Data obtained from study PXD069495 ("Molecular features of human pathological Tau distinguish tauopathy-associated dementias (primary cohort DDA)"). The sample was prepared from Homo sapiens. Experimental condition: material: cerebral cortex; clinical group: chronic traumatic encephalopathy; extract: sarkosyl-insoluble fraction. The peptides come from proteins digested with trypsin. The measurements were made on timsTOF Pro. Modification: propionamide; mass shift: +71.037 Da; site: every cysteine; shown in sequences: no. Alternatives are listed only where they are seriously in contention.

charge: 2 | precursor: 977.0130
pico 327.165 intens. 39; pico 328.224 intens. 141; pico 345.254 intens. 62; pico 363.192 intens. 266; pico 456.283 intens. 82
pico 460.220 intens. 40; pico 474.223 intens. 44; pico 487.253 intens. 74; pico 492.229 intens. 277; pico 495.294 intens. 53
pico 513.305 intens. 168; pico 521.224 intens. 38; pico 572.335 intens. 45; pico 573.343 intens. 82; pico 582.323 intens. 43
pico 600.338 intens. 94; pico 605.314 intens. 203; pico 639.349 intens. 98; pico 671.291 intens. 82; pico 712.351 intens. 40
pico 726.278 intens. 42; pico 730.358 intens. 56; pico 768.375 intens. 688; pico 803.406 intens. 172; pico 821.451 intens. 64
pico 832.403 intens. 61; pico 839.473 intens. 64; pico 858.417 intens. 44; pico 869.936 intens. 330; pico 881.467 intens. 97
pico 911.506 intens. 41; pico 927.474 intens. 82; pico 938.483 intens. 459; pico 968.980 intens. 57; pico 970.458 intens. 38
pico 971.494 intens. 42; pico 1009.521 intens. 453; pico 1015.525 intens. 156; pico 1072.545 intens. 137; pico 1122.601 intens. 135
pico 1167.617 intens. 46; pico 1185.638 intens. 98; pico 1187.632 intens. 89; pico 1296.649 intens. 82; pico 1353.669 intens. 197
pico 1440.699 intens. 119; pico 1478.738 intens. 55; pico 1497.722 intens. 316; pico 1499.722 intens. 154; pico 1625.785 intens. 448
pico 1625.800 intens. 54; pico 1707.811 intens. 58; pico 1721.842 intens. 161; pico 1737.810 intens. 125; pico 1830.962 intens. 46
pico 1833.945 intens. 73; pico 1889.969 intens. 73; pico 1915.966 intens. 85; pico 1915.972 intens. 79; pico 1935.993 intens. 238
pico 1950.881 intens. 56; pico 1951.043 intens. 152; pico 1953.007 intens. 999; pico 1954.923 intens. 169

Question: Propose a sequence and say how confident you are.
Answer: TLLQGSGCLAGIYLEDTK (confidence 99%)

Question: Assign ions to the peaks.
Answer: precursor = 1953.007 | y6 = 768.375 | y8 = 938.483 | y9 = 1009.521 | y15 = 1625.785 | y16++ = 869.936 | y14 = 1497.722 | y4 = 492.229 | y3 = 363.192 | y5 = 605.314 | y12 = 1353.669 | b5 = 513.305 | y16-NH3 = 1721.842 | b10 = 1015.525 | b3 = 328.224 | b11 = 1072.545 | y10 = 1122.601 | y13 = 1440.699 | b7-H2O = 639.349 | b12 = 1185.638 | y7 = 881.467 | b6 = 600.338 | b9-NH3 = 927.474 | y11 = 1296.649 | b4 = 456.283 | y17-H2O = 1833.945 | b5-H2O = 495.294 | b12-H2O = 1167.617 | y4-H2O = 474.223 | b6-H2O = 582.323 | y13-NH3++ = 712.351 | int YLED = 521.224

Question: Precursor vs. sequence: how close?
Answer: The calculated m/z equals 977.0035; accordingly, the error equals +9.7 ppm.